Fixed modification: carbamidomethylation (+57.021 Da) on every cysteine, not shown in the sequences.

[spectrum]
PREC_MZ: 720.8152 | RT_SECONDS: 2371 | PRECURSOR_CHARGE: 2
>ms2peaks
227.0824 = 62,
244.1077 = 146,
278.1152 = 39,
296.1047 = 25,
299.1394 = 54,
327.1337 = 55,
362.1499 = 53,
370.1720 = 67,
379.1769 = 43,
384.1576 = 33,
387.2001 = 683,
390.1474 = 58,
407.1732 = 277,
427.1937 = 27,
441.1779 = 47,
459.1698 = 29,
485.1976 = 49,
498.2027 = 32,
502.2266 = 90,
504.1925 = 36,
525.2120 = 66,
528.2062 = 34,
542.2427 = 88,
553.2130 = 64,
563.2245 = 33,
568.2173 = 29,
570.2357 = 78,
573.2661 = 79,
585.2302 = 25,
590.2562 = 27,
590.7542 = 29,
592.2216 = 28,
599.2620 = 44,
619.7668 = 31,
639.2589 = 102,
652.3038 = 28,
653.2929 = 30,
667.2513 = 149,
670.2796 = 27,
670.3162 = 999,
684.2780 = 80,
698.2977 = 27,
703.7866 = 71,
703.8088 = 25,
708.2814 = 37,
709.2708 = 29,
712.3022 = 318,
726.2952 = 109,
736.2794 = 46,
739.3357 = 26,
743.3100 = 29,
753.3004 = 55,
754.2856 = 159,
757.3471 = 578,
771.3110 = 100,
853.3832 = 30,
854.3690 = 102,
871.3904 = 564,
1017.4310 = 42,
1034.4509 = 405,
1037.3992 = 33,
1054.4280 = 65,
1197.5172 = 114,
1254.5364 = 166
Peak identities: y3 at 387.2001; y4 at 502.2266; y5 at 573.2661; y6 at 670.3162; y7 at 757.3471; y7^2+ at 379.1769; y8 at 871.3904; y9 at 1034.4509; y10 at 1197.5172; y10^2+ at 599.2620; y11 at 1254.5364; b2 at 244.1077; b3 at 407.1732; b4 at 570.2357; b5 at 684.2780; b6 at 771.3110; b9 at 1054.4280; y3-NH3 at 370.1720; y4-NH3 at 485.1976; y6-H2O at 652.3038; y6-NH3 at 653.2929; y7-H2O at 739.3357; y8-H2O at 853.3832; y8-NH3 at 854.3690; y8-H2O^2+ at 427.1937; y9-NH3 at 1017.4310; y10-H2O^2+ at 590.2562; y10-NH3^2+ at 590.7542; b5-NH3 at 667.2513; b6-H2O at 753.3004; b6-NH3 at 754.2856; b9-NH3 at 1037.3992; a4 at 542.2427; a6 at 743.3100; p-NH3^2+ at 712.3022; internal YN at 278.1152; internal YY-CO at 299.1394; internal YY at 327.1337; internal GYY at 384.1576; internal YYN at 441.1779; internal YYNS at 528.2062
Plausible peptides:
  WGYYNSPADPDR (secure, 99%)
Mods: none; Chemical formula: C65H85N17O21; Error: +3.6 ppm; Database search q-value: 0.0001; Precursor neutral mass: 1439.616 Da

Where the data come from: Taxon: Adineta vaga. Conditions of this sample: material: whole animal soluble protein extract. The proteins were cleaved with trypsin. What were the spectra measured on? timsTOF Pro.